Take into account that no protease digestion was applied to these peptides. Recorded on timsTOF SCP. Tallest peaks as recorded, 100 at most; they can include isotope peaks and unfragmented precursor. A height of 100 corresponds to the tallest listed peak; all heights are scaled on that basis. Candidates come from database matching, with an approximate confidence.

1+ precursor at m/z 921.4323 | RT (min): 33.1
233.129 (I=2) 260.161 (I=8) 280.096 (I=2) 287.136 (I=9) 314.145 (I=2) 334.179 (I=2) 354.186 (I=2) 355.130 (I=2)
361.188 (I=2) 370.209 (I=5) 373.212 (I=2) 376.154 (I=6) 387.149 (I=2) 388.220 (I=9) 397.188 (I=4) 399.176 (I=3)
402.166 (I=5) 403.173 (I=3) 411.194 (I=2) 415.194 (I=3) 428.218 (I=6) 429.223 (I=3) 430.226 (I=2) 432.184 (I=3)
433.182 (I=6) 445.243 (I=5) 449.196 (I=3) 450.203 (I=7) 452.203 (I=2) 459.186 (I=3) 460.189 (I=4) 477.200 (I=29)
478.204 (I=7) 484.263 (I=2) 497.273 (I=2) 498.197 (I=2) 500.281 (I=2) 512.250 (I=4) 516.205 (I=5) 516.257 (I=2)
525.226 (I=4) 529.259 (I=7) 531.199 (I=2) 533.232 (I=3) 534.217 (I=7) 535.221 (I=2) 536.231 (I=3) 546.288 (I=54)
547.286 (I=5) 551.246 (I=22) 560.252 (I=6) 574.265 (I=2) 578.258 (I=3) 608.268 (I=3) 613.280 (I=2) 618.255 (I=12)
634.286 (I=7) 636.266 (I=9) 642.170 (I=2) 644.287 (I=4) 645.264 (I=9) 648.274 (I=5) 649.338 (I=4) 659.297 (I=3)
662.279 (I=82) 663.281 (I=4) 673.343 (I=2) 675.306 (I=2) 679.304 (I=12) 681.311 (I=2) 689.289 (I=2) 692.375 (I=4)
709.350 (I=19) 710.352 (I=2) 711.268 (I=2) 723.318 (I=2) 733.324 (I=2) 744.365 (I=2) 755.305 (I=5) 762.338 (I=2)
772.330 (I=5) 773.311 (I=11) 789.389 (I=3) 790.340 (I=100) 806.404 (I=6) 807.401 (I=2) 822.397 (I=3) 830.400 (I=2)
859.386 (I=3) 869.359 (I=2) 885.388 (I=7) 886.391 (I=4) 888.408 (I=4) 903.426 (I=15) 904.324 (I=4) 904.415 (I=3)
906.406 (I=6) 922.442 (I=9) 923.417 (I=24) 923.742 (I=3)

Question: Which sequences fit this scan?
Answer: DPYTGQQI - 99%

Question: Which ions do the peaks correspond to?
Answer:
  260.161 y2
  287.136 internal TGQ
  314.145 internal GQQ
  370.209 y3-H2O
  376.154 b3
  388.220 y3
  415.194 internal TGQQ
  428.218 y4-NH3
  429.223 y4-NH3 isotope
  445.243 y4
  450.203 internal YTGQ
  459.186 b4-H2O
  477.200 b4
  478.204 b4 isotope
  516.205 b5-H2O
  529.259 y5-NH3
  534.217 b5
  535.221 b5 isotope
  546.288 y5
  547.286 y5 isotope
  634.286 a6
  662.279 b6
  663.281 b6 isotope
  675.306 internal PYTGQQ
  709.350 y6
  710.352 y6 isotope
  762.338 a7
  772.330 b7-H2O
  773.311 b7-NH3
  789.389 y7-NH3
  790.340 b7
  806.404 y7
  807.401 y7 isotope
  903.426 p-H2O
  904.415 p-NH3

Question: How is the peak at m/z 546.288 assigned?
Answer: The peak at m/z 546.288 comes from y5, that is, the last 5 residues (TGQQI), charge 1+.